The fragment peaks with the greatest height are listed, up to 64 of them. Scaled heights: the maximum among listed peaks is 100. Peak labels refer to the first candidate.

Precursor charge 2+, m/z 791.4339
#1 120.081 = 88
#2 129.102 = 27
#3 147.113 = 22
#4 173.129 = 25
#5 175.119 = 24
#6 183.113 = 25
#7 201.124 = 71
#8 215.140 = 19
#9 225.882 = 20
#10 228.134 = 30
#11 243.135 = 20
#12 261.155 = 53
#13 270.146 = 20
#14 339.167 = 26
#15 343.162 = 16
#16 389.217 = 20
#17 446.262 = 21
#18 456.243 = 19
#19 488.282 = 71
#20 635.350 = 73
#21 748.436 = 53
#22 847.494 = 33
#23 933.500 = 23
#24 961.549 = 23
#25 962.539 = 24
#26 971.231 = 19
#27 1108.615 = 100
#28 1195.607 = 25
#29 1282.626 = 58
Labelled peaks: 147.113 (y1) | 261.155 (y2) | 488.282 (y4) | 635.350 (y5) | 748.436 (y6) | 847.494 (y7) | 961.549 (y8) | 1108.615 (y9) | 201.124 (b2) | 129.102 (y1-H2O) | 183.113 (b2-H2O) | 270.146 (b3-H2O) | 456.243 (b5-H2O) | 173.129 (a2) | 228.134 (int NL) | 120.081 (immonium F)
Likeliest peptide: LSSSVFNVLFNLNK [confident]
Modifications: none | Molecular formula: C73H116N18O21 | Calculated mass: 1580.8562 Da | Precursor mass error: -1.9 ppm | Share of listed intensity explained: 70% | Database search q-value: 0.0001 | Protein match: EF-hand domain-containing protein (LOC101251680, A0A3Q7GKX2) | Residues: 466-479 | Protein's organism: Solanum lycopersicum | Neutral mass: 1580.853 Da

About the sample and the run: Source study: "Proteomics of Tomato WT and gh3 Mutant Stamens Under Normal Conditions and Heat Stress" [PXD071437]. Taxonomy: Solanum lycopersicum. Experimental condition: strain: Micro-Tom; material: stamens from 10 mm floral buds. The proteins had been digested by trypsin. Spectra were acquired on Q Exactive.